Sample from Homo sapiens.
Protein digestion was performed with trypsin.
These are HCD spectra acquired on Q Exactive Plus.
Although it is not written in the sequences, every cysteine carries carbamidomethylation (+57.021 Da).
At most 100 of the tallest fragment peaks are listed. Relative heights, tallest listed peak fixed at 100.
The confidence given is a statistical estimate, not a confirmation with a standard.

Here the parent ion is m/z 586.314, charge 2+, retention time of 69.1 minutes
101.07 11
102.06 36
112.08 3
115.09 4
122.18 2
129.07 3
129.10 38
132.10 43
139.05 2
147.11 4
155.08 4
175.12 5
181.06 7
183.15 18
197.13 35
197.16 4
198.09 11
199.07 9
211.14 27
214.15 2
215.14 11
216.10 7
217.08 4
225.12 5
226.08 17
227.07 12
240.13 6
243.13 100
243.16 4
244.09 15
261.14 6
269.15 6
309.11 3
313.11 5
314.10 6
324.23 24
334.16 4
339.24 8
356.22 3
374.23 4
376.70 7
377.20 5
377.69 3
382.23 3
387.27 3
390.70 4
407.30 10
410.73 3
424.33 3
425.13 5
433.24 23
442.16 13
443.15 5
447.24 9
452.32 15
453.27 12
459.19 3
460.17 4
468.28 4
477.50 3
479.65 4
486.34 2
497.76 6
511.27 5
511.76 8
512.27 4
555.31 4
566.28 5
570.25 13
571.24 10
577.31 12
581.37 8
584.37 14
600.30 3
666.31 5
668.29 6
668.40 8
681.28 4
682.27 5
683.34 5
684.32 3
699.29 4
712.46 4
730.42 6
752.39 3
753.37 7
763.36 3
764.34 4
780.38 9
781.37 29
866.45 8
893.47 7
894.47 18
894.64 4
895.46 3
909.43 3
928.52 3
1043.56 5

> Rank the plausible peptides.
1) QDSEKPLLEL - 99%

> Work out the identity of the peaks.
243.13 y2-H2O, 132.10 y1, 102.06 imm. E, 781.37 b7-NH3, 211.14 int. PL, 324.23 int. PLL, 183.15 int. PL-CO, 894.47 b8-NH3, 226.08 b2-H2O, 452.32 int. KPLL, 244.09 b2, 584.37 y5, 442.16 b4-H2O, 570.25 b5-H2O, 453.27 int. PLLE, 227.07 b2-NH3, 577.31 parent-H2O++, 101.07 a1, 571.24 b5-NH3, 780.38 b7-H2O, 199.07 int. SE-H2O, 447.24 b8-H2O++, 511.76 b9-H2O++, 339.24 int. KPL, 216.10 a2, 893.47 b8-H2O, 314.10 b3-NH3, 668.29 b6-NH3, 261.14 y2, 1043.56 y9, 313.11 b3-H2O, 443.15 b4-NH3, 460.17 b4, 217.08 int. SE, 390.70 b7-H2O++, 468.28 int. EKPL, 712.46 y6, 374.23 y3, 334.16 b6-H2O++, 928.52 y8, 356.22 y3-H2O

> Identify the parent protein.
STARD3 N-terminal-like protein (STARD3NL, O95772), residues 225 to 234.